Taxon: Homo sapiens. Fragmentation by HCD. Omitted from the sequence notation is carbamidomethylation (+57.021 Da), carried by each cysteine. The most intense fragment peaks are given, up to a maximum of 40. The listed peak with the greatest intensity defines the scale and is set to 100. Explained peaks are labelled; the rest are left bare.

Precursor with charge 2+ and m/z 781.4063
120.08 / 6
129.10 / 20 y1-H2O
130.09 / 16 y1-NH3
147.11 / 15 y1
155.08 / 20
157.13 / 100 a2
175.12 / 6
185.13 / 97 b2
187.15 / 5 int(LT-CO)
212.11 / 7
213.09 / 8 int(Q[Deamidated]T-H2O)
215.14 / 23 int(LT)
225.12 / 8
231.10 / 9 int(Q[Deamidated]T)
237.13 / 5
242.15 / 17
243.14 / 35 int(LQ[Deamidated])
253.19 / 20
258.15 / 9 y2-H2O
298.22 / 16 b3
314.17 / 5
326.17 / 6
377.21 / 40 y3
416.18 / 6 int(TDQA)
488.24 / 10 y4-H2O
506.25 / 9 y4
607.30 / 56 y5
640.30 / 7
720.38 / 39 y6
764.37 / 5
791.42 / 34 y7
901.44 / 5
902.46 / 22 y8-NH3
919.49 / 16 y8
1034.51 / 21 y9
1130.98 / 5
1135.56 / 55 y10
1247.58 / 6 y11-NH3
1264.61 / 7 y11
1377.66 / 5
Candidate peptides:
1. AILQ[Deamidated]TDQALTETEK	0.99
Formula: C66H112N16O27
Monoisotopic mass: 1560.7883 Da
Matched intensity: 84%
Protein match: Guanylate-binding protein 5 (GBP5, Q96PP8)
Species: Homo sapiens